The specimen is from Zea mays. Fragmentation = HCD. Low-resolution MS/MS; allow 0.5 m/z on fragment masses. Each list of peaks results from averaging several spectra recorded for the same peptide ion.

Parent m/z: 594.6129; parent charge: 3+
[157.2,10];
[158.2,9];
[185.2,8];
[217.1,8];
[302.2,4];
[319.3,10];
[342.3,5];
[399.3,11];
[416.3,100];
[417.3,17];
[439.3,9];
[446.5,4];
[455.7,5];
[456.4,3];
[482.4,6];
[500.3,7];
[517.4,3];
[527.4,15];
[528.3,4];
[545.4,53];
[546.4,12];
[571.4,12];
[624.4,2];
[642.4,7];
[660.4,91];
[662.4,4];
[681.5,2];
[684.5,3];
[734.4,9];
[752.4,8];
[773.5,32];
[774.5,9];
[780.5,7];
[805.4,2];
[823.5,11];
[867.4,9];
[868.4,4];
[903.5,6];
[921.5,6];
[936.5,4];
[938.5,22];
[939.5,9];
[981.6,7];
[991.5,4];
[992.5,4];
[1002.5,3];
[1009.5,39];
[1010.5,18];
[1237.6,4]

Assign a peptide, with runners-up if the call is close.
{"WDHPPFSAALDEPSGR": "high"}

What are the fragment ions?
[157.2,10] [y1-H2O];
[158.2,9] [n/a];
[185.2,8] [n/a];
[217.1,8] [n/a];
[302.2,4] [b2];
[319.3,10] [y3];
[342.3,5] [n/a];
[399.3,11] [y4-NH3];
[416.3,100] [y4];
[417.3,17] [y4+i];
[439.3,9] [b3];
[446.5,4] [n/a];
[455.7,5] [n/a];
[456.4,3] [n/a];
[482.4,6] [n/a];
[500.3,7] [n/a];
[517.4,3] [n/a];
[527.4,15] [y5-H2O];
[528.3,4] [n/a];
[545.4,53] [y5];
[546.4,12] [y5+i];
[571.4,12] [n/a];
[624.4,2] [n/a];
[642.4,7] [y6-H2O];
[660.4,91] [y6];
[662.4,4] [n/a];
[681.5,2] [n/a];
[684.5,3] [n/a];
[734.4,9] [n/a];
[752.4,8] [a6];
[773.5,32] [y7];
[774.5,9] [y7+i];
[780.5,7] [b6];
[805.4,2] [n/a];
[823.5,11] [n/a];
[867.4,9] [b7];
[868.4,4] [b7+i];
[903.5,6] [n/a];
[921.5,6] [n/a];
[936.5,4] [n/a];
[938.5,22] [b8];
[939.5,9] [b8+i];
[981.6,7] [n/a];
[991.5,4] [b9-H2O];
[992.5,4] [n/a];
[1002.5,3] [y10];
[1009.5,39] [b9];
[1010.5,18] [b9+i];
[1237.6,4] [b11]

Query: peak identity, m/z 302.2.
m/z 302.2 is due to b2, that is, the first 2 residues (WD), charge 1+.